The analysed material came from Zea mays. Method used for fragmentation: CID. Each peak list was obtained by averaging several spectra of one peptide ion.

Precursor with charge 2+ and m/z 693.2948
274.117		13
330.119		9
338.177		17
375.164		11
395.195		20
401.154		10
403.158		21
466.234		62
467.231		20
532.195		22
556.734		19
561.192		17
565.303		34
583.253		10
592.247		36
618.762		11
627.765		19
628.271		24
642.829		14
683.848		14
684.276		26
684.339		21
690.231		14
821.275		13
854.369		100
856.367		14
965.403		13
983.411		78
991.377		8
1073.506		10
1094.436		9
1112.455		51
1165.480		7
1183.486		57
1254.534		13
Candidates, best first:
- MAAEEC[Carbamidomethyl]EVAGYR, 99%
Modified residues: carbamidomethylation on C6 | Calculated monoisotopic mass: 1384.5751 Da | Intensity explained: 87% | Backbone bonds with an ion: 9 of 11
Interpreted peaks: 854.369 -> y7 | 983.411 -> y8 | 466.234 -> y4 | 1183.486 -> y10 | 1112.455 -> y9 | 592.247 -> y10 2+ | 565.303 -> y5 | 684.276 -> parent-H2O 2+ | 628.271 -> y11 2+ 13C | 532.195 -> b5 | 403.158 -> b4 | 395.195 -> y3 | 467.231 -> y4 13C | 627.765 -> y11 2+ | 556.734 -> y9 2+ | 338.177 -> y2 | 821.275 -> b7 | 1254.534 -> y11 | 274.117 -> b3 | 965.403 -> y8-H2O | 618.762 -> y11-H2O 2+ | 375.164 -> a4 | 583.253 -> y10-H2O 2+ | 401.154 -> int. AAEE | 330.119 -> int. AEE | 1094.436 -> y9-H2O | 991.377 -> b9 | 1165.480 -> y10-H2O